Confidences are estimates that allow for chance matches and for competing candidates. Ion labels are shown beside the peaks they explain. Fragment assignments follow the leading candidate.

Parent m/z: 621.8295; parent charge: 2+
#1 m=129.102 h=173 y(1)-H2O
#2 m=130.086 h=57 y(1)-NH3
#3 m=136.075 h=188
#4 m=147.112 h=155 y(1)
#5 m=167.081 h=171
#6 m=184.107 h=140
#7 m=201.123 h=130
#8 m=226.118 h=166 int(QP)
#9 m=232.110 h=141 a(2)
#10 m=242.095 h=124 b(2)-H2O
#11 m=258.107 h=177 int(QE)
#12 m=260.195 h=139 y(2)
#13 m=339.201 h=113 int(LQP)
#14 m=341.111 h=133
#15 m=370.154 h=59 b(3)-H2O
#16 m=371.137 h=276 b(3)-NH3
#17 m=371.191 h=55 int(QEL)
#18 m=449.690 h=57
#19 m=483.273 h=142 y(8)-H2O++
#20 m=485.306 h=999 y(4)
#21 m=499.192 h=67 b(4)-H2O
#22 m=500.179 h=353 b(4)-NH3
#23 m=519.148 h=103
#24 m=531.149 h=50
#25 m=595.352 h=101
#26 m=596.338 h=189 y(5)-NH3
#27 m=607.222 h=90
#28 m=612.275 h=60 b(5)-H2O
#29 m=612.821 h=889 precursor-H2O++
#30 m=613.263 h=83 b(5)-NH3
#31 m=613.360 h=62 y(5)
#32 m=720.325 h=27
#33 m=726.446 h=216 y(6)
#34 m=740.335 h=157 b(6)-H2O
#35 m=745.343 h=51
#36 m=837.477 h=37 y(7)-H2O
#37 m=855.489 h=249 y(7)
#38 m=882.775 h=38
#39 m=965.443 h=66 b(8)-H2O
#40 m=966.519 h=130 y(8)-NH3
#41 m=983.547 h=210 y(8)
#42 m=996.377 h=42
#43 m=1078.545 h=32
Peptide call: QMQELQPQIK
Chance of being right: 0.99
Modifications: none; Calculated monoisotopic mass: 1241.6438 Da; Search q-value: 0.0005

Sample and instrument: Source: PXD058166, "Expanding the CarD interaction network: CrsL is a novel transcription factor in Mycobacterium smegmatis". Source species: Mycolicibacterium smegmatis. Sample conditions: material: cells; genotype: CarD-FLAG; treatment: anhydrotetracycline induction; dose: 1 ng/mL anhydrotetracycline; time: stationary phase (24 h); medium: Middlebrook 7H9 with 0.2% glycerol and 0.05% Tween 80; extract: anti-FLAG immunoprecipitation eluate. Protein digestion was performed with trypsin. The instrument in this experiment was Orbitrap Fusion Lumos; ions were fragmented by HCD.